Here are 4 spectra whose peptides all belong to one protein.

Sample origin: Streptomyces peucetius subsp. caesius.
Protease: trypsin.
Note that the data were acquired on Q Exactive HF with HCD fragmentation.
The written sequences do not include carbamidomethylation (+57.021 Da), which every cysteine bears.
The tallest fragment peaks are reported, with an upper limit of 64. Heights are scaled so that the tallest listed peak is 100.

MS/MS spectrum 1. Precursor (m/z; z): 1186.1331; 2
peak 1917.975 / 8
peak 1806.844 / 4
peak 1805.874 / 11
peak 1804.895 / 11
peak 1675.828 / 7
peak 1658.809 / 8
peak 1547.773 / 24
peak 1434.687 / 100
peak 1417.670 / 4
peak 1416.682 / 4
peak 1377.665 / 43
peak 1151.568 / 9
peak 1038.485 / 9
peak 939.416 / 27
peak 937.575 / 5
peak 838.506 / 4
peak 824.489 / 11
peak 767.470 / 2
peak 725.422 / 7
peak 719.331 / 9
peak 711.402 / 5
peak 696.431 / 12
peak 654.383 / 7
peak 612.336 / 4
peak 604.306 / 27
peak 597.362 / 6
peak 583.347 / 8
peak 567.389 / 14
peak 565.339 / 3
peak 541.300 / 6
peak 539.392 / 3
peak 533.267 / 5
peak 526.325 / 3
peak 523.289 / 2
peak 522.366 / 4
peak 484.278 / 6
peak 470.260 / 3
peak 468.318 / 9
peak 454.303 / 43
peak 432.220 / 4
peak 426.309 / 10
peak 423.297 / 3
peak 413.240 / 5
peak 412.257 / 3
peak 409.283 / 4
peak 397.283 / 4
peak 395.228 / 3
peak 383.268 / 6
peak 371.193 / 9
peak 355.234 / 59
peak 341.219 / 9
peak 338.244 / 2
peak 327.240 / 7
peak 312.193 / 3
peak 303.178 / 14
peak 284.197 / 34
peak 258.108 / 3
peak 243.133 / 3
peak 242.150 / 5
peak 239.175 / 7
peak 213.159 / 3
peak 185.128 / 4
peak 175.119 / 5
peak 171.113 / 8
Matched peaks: 1434.69 (y13) | 355.23 (b4) | 454.30 (b5) | 1377.67 (y12) | 284.20 (b3) | 604.31 (y5) | 939.42 (y8) | 1547.77 (y14) | 567.39 (b6) | 303.18 (y2) | 696.43 (b7) | 824.49 (b8) | 426.31 (a5) | 1038.49 (y9) | 1151.57 (y10) | 371.19 (int(IEQ)) | 719.33 (y6) | 1658.81 (y15-NH3) | 171.11 (b2) | 1675.83 (y15) | 327.24 (a4) | 383.27 (int(VLAV)) | 484.28 (int(IEQI)) | 937.58 (b9) | 175.12 (y1) | 413.24 (int(AVIE)) | 242.15 (int(QI)) | 533.27 (y4) | 185.13 (int(LA)) | 1417.67 (y13-NH3) | 432.22 (y3) | 397.28 (int(LAVI)) | 1416.68 (y13-H2O) | 470.26 (int(VIEQ)) | 243.13 (int(IE)) | 258.11 (int(EQ)) | 539.39 (a6) | 213.16 (int(VL))
Possible peptides:
  AVLAVIEQIGPELVGYDATEQR, near certain

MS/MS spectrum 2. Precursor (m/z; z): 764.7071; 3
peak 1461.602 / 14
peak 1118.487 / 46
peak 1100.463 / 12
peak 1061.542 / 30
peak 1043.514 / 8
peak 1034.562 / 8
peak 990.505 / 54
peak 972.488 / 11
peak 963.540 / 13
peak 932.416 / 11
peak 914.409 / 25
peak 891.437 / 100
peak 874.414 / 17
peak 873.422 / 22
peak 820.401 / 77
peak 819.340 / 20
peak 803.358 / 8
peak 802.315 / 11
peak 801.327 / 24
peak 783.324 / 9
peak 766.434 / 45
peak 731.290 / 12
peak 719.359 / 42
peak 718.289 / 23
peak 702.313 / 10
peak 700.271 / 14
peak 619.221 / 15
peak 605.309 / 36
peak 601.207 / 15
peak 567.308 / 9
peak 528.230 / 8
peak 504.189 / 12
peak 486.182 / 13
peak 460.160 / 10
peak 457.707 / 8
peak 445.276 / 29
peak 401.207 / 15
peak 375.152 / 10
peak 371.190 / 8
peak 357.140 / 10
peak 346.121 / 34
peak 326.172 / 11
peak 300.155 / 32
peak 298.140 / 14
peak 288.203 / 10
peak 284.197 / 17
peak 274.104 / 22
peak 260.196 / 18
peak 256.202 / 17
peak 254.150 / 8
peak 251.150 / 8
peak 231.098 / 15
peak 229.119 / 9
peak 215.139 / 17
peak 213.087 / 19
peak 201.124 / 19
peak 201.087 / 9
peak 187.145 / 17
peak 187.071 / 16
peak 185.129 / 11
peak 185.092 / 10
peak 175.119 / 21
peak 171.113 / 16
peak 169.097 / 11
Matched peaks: 891.44 (y8) | 820.40 (y7) | 990.51 (y9) | 1118.49 (b11) | 719.36 (y6) | 605.31 (y5) | 346.12 (int(CGQ)) | 300.16 (int(IAD)) | 1061.54 (y10) | 445.28 (y4) | 914.41 (b9-H2O) | 801.33 (b8-H2O) | 718.29 (b7) | 274.10 (b3) | 873.42 (y8-H2O) | 819.34 (b8) | 213.09 (int(ET-H2O)) | 201.12 (int(VT)) | 260.20 (y2) | 215.14 (int(TI)) | 284.20 (int(LAV)) | 187.15 (int(TI-CO)) | 874.41 (y8-NH3) | 187.07 (int(GE)) | 171.11 (int(AV)) | 619.22 (b6) | 231.10 (int(ET)) | 601.21 (b6-H2O) | 401.21 (int(TIAD)) | 700.27 (b7-H2O) | 486.18 (b5-H2O) | 1100.46 (b11-H2O) | 504.19 (b5) | 932.42 (b9) | 185.13 (int(IA)) | 972.49 (y9-H2O) | 375.15 (b4) | 460.16 (int(NCGQ)) | 357.14 (b4-H2O) | 229.12 (int(DL)) | 371.19 (int(ADLA))
Possible peptides:
  SGETEDVTIADLAVATNCGQIK, near certain

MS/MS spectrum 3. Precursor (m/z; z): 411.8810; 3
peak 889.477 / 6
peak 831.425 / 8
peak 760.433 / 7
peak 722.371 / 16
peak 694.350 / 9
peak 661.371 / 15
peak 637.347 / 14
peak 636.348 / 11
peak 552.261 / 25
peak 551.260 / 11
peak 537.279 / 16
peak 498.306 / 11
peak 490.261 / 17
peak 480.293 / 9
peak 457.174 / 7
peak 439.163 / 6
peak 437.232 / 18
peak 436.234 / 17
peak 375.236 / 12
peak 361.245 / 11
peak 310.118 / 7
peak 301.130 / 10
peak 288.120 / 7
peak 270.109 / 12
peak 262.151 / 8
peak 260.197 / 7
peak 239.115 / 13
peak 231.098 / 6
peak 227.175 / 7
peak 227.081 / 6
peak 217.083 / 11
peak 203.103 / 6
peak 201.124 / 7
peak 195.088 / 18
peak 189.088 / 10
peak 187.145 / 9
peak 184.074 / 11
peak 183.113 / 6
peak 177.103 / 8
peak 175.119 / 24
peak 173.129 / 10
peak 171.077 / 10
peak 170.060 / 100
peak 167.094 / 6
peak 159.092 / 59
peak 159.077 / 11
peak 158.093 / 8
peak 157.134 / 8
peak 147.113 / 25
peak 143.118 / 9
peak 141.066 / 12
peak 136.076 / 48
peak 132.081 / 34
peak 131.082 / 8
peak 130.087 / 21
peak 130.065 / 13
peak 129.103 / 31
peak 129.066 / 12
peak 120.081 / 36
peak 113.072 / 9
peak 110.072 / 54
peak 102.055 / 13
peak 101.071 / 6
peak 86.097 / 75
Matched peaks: 86.10 (immonium L/I) | 159.09 (immonium W) | 110.07 (immonium H) | 136.08 (immonium Y) | 129.10 (y1-H2O) | 147.11 (y1) | 130.09 (y1-NH3) | 436.23 (y7-H2O++) | 661.37 (y5) | 102.06 (immonium E) | 270.11 (int(GTE-H2O)) | 361.25 (y3) | 498.31 (y4) | 480.29 (y4-H2O) | 288.12 (int(GTE)) | 760.43 (y6) | 260.20 (y2) | 889.48 (y7)
Possible peptides:
  WGTEVYHTLK, near certain

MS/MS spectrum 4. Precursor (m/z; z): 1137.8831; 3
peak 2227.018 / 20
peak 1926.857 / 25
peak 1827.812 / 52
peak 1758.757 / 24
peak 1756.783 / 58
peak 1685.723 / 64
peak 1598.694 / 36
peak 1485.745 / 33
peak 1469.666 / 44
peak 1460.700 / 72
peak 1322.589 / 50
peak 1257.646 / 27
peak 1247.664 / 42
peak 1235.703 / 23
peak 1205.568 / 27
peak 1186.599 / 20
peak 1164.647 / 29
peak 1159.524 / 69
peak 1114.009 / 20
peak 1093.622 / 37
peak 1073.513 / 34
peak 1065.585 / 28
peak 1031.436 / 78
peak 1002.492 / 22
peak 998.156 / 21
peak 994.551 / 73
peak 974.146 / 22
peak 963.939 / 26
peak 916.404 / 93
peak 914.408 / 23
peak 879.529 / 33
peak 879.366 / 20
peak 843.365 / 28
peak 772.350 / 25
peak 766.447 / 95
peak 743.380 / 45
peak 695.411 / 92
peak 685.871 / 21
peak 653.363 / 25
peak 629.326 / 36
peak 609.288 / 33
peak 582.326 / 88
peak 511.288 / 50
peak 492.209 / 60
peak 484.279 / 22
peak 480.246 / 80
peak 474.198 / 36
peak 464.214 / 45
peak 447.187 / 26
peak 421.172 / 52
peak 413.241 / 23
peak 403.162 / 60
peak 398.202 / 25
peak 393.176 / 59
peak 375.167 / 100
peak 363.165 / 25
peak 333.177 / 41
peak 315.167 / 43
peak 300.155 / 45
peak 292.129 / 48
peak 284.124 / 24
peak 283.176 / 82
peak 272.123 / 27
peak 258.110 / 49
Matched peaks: 916.40 (y8) | 582.33 (int(PGKDIA)) | 283.18 (int(PGK)) | 480.25 (y4) | 1031.44 (y9) | 1460.70 (y27++) | 1159.52 (y10) | 1685.72 (y14) | 492.21 (b5) | 403.16 (b4-H2O) | 393.18 (a4) | 1756.78 (y15) | 421.17 (b4) | 1827.81 (y16) | 1322.59 (y11) | 511.29 (int(PGKDI)) | 258.11 (b3) | 292.13 (int(AGY)) | 300.16 (int(DIA)) | 743.38 (b15++) | 464.21 (a5) | 1469.67 (y12) | 315.17 (y3-H2O) | 333.18 (y3) | 474.20 (b5-H2O) | 629.33 (b13++) | 1598.69 (y13) | 1073.51 (b11) | 609.29 (y5) | 1485.75 (b15) | 843.37 (y14++) | 1205.57 (y22++) | 1257.65 (b13) | 963.94 (y17++) | 398.20 (int(PGKD)) | 363.17 (int(AGYA)) | 772.35 (y6) | 1926.86 (y17) | 914.41 (y16++) | 413.24 (int(DIAL)) | 1002.49 (b10) | 685.87 (b14++) | 1186.60 (b12)
Possible peptides:
  EAGYAPGKDIALALDVAASEFYKDGSYEFEGK, near certain

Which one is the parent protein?
Enolase (eno, A0ABY6I711).

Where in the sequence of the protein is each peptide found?
AVLAVIEQIGPELVGYDATEQR (69-90), WGTEVYHTLK (183-192), EAGYAPGKDIALALDVAASEFYKDGSYEFEGK (230-261), SGETEDVTIADLAVATNCGQIK (367-388).

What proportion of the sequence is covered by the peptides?
86 of 430 residues covered (20%).